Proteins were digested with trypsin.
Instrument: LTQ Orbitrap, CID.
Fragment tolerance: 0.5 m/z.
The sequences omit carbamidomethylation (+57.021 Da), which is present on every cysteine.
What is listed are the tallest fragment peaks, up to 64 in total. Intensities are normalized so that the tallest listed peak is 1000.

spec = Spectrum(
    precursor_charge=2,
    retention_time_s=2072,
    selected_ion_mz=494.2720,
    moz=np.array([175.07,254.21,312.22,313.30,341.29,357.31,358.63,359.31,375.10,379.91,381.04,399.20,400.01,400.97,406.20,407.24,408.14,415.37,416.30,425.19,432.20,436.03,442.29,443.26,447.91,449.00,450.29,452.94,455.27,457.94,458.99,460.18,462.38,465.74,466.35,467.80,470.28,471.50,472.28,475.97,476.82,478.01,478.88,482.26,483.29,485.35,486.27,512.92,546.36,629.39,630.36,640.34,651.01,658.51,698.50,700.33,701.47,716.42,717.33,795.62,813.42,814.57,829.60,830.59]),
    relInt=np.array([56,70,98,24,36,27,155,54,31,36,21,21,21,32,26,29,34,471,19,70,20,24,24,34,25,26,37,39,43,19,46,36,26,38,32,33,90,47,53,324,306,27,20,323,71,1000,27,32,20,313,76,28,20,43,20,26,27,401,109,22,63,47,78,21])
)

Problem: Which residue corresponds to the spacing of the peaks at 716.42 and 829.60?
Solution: The step is 113.18; leucine or isoleucine (L/I) has residue mass 113.08 and matches it.

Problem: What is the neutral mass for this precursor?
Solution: First m/z − 1.00728, then × 2: 986.529 Da.

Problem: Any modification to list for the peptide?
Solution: The answer is no.

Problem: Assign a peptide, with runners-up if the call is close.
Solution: GTLSFGIHR [near certain]

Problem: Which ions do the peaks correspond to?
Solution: 485.35 prec-H2O²⁺ | 415.37 y7²⁺ | 716.42 y6 | 482.26 y4 | 629.39 y5 | 358.63 y6²⁺ | 717.33 y6 M+1 | 312.22 y2 | 829.60 y7 | 630.36 y5 M+1 | 483.29 y4 M+1 | 254.21 b3-H2O | 425.19 y3 | 813.42 b8 | 175.07 y1 | 359.31 b4 | 341.29 b4-H2O | 830.59 y7 M+1 | 698.50 y6-H2O

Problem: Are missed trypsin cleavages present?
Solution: Missed cleavages: none.

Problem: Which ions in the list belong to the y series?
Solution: y1, y2, y3, y4, y5, y6 and y7.